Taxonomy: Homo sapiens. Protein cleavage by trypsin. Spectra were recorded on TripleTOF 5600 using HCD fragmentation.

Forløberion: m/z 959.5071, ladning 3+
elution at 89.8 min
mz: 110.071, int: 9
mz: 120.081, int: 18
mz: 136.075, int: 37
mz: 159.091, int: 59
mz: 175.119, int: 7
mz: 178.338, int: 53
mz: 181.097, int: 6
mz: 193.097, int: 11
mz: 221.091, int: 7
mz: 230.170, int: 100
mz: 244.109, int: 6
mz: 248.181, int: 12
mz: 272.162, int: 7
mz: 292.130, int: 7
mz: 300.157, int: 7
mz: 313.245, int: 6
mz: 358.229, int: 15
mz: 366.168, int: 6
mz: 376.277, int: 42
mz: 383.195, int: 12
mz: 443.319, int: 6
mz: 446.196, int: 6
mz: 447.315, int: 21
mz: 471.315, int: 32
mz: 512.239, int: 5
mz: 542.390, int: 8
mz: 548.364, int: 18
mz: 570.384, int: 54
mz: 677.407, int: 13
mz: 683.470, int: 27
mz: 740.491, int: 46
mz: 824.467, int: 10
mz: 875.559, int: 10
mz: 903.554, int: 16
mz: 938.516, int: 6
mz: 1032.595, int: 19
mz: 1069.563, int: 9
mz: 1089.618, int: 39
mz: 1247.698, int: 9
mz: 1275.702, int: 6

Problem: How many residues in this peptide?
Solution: 22 residues in total.

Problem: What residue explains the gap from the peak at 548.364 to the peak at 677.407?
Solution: The separation is 129.043, consistent with glutamate (E) at residue mass 129.043.

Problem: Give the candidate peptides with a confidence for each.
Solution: [+229.1629]-GALVLGYEGWLAGYQMNFETAK[+229.1629]
ID confidence: 99%
Close rivals: none in contention

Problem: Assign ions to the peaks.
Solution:
y1 +K[+229.1629]	376.28
y2 +A	447.32
y3 +T	548.36
y4 +E	677.41
y5 +F	824.47
y6 +N	938.52
y7 +M	1069.56
b2 +[+229.1629]-GA	358.23
b3 +L	471.32
b4 +V	570.38
b5 +L	683.47
b6 +G	740.49
b7 +Y	903.55
b8 +E	1032.60
b9 +G	1089.62
b10 +W	1275.70
a3	443.32
a4	542.39
a7	875.56
a10	1247.70
int. GY-CO	193.10
int. GY	221.09
int. GW	244.11
int. YQ	292.13
imm. F	120.08
imm. Y	136.08
imm. W	159.09
intact tag	230.17

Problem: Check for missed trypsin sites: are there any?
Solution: No.

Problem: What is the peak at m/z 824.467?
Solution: Ion: y5. m/z: 824.467. Corresponds to the last 5 residues (FETAK), charge 1+.